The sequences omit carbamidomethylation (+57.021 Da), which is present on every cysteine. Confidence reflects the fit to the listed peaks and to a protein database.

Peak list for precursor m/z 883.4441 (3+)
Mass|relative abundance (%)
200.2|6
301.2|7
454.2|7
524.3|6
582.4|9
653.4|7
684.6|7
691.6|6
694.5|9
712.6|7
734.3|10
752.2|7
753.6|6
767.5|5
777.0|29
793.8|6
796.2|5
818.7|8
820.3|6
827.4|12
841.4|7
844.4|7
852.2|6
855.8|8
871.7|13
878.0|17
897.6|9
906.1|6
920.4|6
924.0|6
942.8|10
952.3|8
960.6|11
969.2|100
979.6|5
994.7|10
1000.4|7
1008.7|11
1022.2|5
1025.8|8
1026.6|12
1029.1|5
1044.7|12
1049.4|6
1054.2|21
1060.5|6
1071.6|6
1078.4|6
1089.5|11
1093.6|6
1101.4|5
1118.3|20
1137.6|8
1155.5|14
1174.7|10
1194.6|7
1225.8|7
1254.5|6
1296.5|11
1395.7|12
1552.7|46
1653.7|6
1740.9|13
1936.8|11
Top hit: QATLGAGLPVSTPCTTVNKVCASGMK (0.99)
Mods: only the fixed ones
Elemental formula: C110H190N32O37S3
Monoisotopic mass: 2647.3132 Da
Matched intensity: 56%
Backbone bonds with an ion: 16 of 25
Taxon: Pogona vitticeps
Identified fragments: 200.2 -> b2, 301.2 -> b3, 454.2 -> b5-NH3, 524.3 -> b6-H2O, 582.4 -> b7-NH3, 653.4 -> y6, 694.5 -> b8-H2O, 712.6 -> b8, 734.3 -> y7-H2O, 752.2 -> y7, 777.0 -> y14++, 827.4 -> y15++, 920.4 -> y17++, 969.2 -> y18++, 994.7 -> y9, 1025.8 -> y19++, 1054.2 -> y20++, 1089.5 -> y21++, 1093.6 -> y10, 1118.3 -> y22++, 1174.7 -> y23++, 1194.6 -> y11, 1552.7 -> y14, 1653.7 -> y15, 1740.9 -> y16, 1936.8 -> y18

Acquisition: Sample from Pogona vitticeps. Proteolysis: trypsin. Instrument for these spectra: Orbitrap Fusion Lumos. Expect fragment mass errors of up to 0.5 m/z.